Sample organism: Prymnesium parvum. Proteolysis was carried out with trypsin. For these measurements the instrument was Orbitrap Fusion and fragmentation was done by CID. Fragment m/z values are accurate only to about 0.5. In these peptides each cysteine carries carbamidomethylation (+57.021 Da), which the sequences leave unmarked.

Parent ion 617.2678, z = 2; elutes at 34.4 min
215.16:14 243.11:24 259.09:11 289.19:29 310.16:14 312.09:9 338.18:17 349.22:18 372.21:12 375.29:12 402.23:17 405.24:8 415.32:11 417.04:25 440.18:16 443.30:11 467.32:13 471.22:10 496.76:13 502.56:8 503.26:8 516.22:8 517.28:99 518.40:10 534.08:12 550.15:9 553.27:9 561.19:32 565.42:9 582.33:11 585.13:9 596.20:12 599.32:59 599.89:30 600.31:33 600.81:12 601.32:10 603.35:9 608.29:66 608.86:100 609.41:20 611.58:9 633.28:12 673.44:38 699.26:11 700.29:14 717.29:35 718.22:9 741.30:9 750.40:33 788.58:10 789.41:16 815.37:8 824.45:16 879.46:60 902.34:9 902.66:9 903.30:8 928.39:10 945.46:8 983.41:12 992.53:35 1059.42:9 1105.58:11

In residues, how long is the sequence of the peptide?
11 residues long.

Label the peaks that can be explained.
m/z 289.19: y2 +NR
m/z 402.23: y3 +I
m/z 517.28: y4 +D
m/z 673.44: y6 +GV
m/z 902.34: y8 +ND
m/z 516.22: y9(2+) +E
m/z 561.19: b5
m/z 717.29: b7 +GV
m/z 945.46: b9 +DI
m/z 1059.42: b10 +N
m/z 599.32: y5-17
m/z 699.26: b7-18
m/z 700.29: b7-17
m/z 815.37: b8-17
m/z 928.39: b9-17
m/z 608.29: prec-18(2+)
m/z 518.40: y4 isotope
m/z 718.22: b7 isotope

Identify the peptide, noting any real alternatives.
DSENDGVDINR
Reliability: 99%
Competing matches: n/a

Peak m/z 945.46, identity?
The peak at m/z 945.46 is b9: the first 9 residues (DSENDGVDI), charge 1+.

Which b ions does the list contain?
b5, b7, b9 and b10.